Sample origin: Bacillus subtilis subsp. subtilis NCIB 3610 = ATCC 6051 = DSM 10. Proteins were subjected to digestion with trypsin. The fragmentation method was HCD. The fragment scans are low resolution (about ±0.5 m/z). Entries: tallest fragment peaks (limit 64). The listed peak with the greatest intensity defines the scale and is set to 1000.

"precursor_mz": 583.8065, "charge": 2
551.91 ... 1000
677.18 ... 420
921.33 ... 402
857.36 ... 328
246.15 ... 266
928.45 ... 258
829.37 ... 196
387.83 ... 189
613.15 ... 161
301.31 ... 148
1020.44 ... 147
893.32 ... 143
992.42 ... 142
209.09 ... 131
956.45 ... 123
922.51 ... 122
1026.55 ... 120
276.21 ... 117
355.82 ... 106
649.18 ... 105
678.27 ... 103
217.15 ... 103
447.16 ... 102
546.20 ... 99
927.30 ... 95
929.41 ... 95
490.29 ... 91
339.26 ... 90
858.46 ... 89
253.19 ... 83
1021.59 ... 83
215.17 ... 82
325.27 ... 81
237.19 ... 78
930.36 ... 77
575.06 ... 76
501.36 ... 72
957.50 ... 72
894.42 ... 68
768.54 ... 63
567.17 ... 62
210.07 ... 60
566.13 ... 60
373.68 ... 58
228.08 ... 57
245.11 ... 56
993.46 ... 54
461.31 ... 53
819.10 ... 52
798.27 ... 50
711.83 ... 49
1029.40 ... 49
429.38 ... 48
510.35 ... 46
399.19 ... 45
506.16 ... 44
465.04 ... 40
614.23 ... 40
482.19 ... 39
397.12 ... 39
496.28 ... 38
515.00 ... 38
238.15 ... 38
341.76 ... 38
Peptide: LREM[+15.9949]MPFVK [0.85]; alternatively LREMM[+15.9949]PFVK [0.10]
The doubt is over which residue is modified.
Mods: oxidation on M4; Chemical formula: C52H87N13O13S2; Precursor error: -0.3 ppm; Intensity explained: 31%; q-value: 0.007; Source protein: Ketol-acid reductoisomerase (NADP(+)) (ilvC, P37253); Residues: 320-328; Residues whose order the peaks leave open: L1-E3
Marked peaks, taking the likeliest candidate: 228.08 y2-H2O, 246.15 y2, 253.19 b2-NH3, 339.26 b5++, 387.83 b6++, 399.19 b3, 490.29 y4, 546.20 b4, 677.18 b5, 678.27 b5 iso1, 921.33 b7, 922.51 b7 iso1, 992.42 a8, 1020.44 b8, 1021.59 b8 iso1